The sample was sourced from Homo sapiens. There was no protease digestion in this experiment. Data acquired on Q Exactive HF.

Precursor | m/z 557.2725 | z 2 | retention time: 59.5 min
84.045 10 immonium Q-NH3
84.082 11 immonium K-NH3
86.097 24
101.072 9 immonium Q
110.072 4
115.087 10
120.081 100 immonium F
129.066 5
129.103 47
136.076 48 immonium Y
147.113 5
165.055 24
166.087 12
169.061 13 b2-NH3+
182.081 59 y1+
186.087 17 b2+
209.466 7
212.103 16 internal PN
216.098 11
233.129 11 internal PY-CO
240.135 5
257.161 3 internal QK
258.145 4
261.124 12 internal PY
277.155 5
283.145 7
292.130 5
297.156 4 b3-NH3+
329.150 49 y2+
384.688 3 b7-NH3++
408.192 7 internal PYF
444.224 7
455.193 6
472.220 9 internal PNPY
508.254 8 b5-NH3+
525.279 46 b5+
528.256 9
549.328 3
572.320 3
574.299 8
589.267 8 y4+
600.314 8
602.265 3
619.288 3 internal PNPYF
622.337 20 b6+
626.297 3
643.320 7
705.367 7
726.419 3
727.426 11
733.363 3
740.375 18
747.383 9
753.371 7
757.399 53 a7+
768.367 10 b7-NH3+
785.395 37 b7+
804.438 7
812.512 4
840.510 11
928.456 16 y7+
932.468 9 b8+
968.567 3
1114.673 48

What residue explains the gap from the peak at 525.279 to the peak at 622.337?
They sit 97.058 apart, and that matches proline (P) (residue mass 97.053).

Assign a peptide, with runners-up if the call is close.
GQKPNPYFY
Probability correct: 0.99

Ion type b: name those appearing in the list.
b2, b5, b6, b7 and b8.

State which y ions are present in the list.
y1, y2, y4 and y7.

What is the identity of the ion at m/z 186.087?
The ion observed at m/z 186.087 is b2+. It represents the first 2 residues (GQ), charge 1+.